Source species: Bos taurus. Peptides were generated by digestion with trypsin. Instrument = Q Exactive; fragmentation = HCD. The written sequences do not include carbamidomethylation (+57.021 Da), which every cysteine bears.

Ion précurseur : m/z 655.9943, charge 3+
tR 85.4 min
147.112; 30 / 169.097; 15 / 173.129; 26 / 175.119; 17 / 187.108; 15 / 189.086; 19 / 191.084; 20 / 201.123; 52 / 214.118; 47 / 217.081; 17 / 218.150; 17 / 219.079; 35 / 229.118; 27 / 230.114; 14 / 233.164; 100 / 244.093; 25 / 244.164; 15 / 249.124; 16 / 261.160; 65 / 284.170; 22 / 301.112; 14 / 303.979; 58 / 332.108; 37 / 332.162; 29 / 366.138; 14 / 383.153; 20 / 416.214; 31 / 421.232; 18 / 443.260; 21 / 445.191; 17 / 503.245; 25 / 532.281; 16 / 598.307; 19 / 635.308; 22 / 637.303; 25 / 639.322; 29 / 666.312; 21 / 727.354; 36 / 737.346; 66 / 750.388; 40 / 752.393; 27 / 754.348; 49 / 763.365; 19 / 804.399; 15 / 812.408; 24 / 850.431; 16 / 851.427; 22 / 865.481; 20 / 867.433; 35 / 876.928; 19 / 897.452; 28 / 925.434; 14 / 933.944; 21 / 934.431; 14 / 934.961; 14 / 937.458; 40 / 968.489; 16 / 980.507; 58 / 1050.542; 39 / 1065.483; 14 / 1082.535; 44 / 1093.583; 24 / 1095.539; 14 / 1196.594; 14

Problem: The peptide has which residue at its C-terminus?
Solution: Lysine (K).

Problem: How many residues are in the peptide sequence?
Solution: Residues: 17.

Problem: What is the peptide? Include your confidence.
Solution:
  VNEGLEEINAFLTDHHK, near certain

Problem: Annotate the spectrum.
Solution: b2 214.118 | y9 1082.535 | y6 750.388 | y12^2+ 727.354 | y1 147.112 | y7 897.452 | y5 637.303 | y14^2+ 812.408 | y2 284.170 | y16^2+ 933.944 | b4-NH3 383.153 | y15^2+ 876.928 | y10^2+ 598.307 | y3 421.232 | y8 968.489 | NEG internal 301.112 | y16-NH3^2+ 925.434
Further peaks fit a co-eluting peptide: SEDLLDYGPFR (2+), giving y1 175.119 | b2 217.081 | b3 332.108 | b4 445.191 | y5 639.322 | y6 754.348 | y7 867.433 | y9 1095.539